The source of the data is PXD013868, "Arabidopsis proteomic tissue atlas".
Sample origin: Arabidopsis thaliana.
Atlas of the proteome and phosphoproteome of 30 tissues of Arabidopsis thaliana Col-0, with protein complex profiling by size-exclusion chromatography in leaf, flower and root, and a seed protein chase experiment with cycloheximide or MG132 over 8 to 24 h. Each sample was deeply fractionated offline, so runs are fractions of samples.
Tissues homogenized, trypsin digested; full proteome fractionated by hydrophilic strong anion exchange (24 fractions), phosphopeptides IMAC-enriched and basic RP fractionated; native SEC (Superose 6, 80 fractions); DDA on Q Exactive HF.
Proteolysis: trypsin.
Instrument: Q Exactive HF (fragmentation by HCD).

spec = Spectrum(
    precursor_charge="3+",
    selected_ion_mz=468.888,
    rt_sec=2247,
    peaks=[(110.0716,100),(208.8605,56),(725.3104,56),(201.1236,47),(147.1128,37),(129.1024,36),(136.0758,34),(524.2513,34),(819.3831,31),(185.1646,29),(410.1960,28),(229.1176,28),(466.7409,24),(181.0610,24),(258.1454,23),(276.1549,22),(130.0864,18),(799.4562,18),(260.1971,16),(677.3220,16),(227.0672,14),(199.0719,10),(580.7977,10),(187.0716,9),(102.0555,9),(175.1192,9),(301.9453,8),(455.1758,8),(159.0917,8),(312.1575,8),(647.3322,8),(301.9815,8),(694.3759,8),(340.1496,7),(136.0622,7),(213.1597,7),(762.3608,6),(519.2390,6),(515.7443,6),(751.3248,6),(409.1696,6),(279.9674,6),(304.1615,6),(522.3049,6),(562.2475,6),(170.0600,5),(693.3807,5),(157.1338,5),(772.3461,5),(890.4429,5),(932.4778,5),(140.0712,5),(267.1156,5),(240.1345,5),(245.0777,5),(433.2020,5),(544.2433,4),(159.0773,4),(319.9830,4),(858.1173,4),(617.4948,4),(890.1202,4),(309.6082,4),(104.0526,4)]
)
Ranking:
  EDLDLGDKNEEK - high, 99%
PTMs: none
Chemical formula: C57H93N15O26
Theoretical neutral mass: 1403.6416 Da
Matched intensity: 35%
Bonds covered: 9 of 11
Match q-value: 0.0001
Observed mass: 1403.642 Da
Stretches of unproven order: E1-D2, N9-E10
Peak annotations: 102.0555 [a1] | 129.1024 [y1-18] | 130.0864 [y1-17] | 147.1128 [y1] | 227.0672 [b2-18] | 245.0777 [b2] | 258.1454 [y2-18] | 276.1549 [y2] | 340.1496 [b3-18] | 410.1960 [y7^2+] | 455.1758 [b4-18] | 466.7409 [y8^2+] | 515.7443 [y9-17^2+] | 519.2390 [y4] | 524.2513 [y9^2+] | 580.7977 [y10^2+] | 647.3322 [y5] | 762.3608 [y6] | 819.3831 [y7] | 932.4778 [y8]